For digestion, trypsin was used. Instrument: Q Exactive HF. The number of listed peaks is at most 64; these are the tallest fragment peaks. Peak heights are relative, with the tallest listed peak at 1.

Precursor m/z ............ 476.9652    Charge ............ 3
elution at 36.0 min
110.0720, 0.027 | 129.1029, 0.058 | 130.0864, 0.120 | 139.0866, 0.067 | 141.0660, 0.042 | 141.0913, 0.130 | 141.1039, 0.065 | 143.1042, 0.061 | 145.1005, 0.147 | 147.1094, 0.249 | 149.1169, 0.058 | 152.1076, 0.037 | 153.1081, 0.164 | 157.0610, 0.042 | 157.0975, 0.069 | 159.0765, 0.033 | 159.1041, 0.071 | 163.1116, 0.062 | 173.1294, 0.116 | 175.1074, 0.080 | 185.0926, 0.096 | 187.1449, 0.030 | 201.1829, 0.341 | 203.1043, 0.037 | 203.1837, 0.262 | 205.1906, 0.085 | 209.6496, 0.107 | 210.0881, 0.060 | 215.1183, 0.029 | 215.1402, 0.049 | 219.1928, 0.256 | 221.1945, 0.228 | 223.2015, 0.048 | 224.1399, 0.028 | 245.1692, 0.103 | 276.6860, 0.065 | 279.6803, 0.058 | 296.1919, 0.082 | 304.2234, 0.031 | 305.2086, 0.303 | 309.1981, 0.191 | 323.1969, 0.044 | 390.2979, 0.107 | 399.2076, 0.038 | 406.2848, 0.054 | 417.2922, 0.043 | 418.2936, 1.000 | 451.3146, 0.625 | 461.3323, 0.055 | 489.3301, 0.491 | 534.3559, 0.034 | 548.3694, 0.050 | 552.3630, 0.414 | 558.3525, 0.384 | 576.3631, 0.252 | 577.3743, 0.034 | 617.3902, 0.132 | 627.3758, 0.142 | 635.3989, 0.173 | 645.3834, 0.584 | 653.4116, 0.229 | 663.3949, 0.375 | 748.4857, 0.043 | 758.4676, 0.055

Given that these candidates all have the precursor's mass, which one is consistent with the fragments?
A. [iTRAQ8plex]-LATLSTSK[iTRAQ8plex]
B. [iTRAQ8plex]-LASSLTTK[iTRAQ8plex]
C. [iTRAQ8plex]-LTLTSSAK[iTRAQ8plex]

Candidate B, [iTRAQ8plex]-LASSLTTK[iTRAQ8plex]. Matched b and y ions: 3 for A, 8 for B and 2 for C.

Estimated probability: 0.99
Assigned peaks: b1 at 418.29; y1 at 451.31; b4-H2O at 645.38; b2 at 489.33; y2 at 552.36; b3-H2O at 558.35; b4 at 663.39; intact tag at 305.21; b3 at 576.36; y3 at 653.41; y3-H2O at 635.40; a1 at 390.30; y2++ at 276.69; b5-H2O at 758.47; a2 at 461.33; a3 at 548.37; internal LT at 215.14; y4-H2O at 748.49; internal AS-H2O at 141.07; y2-H2O at 534.36; internal AS at 159.08; internal LT-CO at 187.14